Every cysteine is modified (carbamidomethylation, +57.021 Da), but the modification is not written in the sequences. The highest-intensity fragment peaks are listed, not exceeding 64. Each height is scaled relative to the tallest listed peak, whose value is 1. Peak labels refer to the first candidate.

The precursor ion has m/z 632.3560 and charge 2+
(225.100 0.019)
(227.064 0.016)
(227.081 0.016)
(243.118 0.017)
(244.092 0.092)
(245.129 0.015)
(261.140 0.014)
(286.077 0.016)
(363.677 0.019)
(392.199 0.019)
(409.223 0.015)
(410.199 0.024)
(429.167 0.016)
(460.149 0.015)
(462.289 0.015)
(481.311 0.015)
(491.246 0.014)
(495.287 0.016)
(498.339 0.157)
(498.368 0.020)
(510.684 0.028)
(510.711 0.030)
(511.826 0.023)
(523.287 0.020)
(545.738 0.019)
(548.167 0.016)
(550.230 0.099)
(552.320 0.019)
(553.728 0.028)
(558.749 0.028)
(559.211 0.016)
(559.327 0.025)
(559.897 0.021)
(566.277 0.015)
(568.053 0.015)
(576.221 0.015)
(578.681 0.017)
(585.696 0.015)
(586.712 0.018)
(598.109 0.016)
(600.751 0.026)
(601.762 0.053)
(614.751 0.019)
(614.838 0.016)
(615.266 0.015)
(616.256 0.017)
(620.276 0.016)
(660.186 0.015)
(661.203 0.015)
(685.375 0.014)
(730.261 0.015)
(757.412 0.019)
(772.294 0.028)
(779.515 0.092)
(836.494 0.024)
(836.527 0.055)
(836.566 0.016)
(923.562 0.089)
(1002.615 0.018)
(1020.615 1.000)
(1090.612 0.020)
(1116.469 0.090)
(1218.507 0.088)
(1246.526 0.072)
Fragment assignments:
  227.064 b2-NH3
  244.092 b2
  410.199 internal PSGPA
  462.289 y9²⁺
  481.311 y4-NH3
  498.339 y4
  523.287 internal PSGPAL
  779.515 y7
  836.527 y8
  923.562 y9
  1002.615 y10-H2O
  1020.615 y10
Leading candidate: DQPSGPALPIIR [very likely]
Modifications: none
Chemical formula: C56H94N16O17
Precursor error: -0.7 ppm
Cleavages seen: 5 of 11
Species: Caulobacter vibrioides

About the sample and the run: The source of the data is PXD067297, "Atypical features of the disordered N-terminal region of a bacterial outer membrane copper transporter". The biological source of the sample is Caulobacter vibrioides NA1000. Proteins were proteolysed with trypsin. Mass spectrometer used: timsTOF Pro.